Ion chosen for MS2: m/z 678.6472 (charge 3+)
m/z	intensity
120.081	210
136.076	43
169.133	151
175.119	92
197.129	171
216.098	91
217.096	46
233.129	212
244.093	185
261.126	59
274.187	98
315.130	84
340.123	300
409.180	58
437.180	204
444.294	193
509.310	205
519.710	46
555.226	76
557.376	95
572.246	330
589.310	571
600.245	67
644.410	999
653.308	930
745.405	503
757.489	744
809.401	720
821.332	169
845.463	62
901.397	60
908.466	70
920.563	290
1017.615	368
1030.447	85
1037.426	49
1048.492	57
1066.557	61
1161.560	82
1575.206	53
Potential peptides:
1) NEAIDDYFSAVGVPYM[Oxidation]AR (high, 90%)
Modified residues: oxidation on M16
Calculated monoisotopic mass: 2032.9200 Da
Precursor error: -0.1 ppm
Protein: Fatty acid-binding protein-like (LOC113491740, A0A7E5V8S4)
Protein positions: 13-30
Measured neutral mass: 2032.920 Da
Fragment matches:
175.119 → y1
653.308 → y5
809.401 → y7
908.466 → y8
244.093 → b2
315.130 → b3
821.332 → b7
589.310 → y5-64
745.405 → y7-64
1037.426 → b9-18
216.098 → a2
120.081 → immonium F
136.076 → immonium Y

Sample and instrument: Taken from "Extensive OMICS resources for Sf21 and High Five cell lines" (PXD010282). Organisms in this study: Spodoptera frugiperda and Trichoplusia ni. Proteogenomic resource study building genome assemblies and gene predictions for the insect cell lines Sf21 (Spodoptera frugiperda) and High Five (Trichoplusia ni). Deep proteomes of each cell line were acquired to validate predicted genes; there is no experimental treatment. Recorded for this sample: strain: High Five; material: cells; extract: tryptic peptides, high pH reversed-phase prefractionated; method: MaxQuant Andromeda peak list, HCD FTMS. Protease for the digest: trypsin. The peak lists were processed by MaxQuant, which moves fragments of known charge to their 1+ m/z.